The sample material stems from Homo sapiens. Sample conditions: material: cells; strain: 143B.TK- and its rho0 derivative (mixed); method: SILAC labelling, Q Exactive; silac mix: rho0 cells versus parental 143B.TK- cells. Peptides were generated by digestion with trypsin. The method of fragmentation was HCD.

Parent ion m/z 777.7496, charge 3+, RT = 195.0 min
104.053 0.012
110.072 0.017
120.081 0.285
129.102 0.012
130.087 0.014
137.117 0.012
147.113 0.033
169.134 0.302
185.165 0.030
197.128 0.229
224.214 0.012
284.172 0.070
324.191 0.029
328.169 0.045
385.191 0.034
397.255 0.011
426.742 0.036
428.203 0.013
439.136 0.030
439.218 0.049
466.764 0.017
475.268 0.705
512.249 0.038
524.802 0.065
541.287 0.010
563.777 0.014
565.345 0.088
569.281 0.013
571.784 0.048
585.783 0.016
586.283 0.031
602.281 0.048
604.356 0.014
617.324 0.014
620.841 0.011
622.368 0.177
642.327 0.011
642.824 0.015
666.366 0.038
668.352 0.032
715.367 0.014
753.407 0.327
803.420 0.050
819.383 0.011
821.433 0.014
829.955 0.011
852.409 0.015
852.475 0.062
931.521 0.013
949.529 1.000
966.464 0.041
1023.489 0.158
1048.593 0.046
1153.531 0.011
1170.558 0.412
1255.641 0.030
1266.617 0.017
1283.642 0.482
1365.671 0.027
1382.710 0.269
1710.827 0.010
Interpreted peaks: 104.053: imm(M), 110.072: imm(H), 120.081: imm(F), 129.102: y1-H2O, 130.087: y1-NH3, 147.113: y1, 197.128: a2, 284.172: y2, 324.191: b3, 328.169: int PVM, 385.191: int PVMG, 397.255: y3, 426.742: y8++, 439.218: b4, 475.268: y9++, 512.249: b9++, 524.802: y10++, 565.345: y5, 585.783: b10++, 602.281: b5, 622.368: y6, 642.327: b11++, 642.824: b11++ isotope, 715.367: b6, 753.407: y7, 852.475: y8, 949.529: y9, 966.464: b8, 1023.489: b9, 1048.593: y10, 1153.531: b10-NH3, 1170.558: b10, 1255.641: a11, 1266.617: b11-NH3, 1283.642: b11, 1382.710: b12
Peptide candidates:
* (pyro)-QLVDYIHNGFLVPVMGPALHK | 99%
Molecular formula: C110H167N27O27S; Theoretical neutral mass: 2330.2245 Da; Error: +1.0 ppm; Bonds covered: 16 of 20; Protein match: FHF complex subunit HOOK-interacting protein 1B (FHIP1B, Q8N612); Protein's organism: Homo sapiens; Measured neutral mass: 2330.227 Da; Order taken from the database: Q1-V3, H7-N8, P17-A18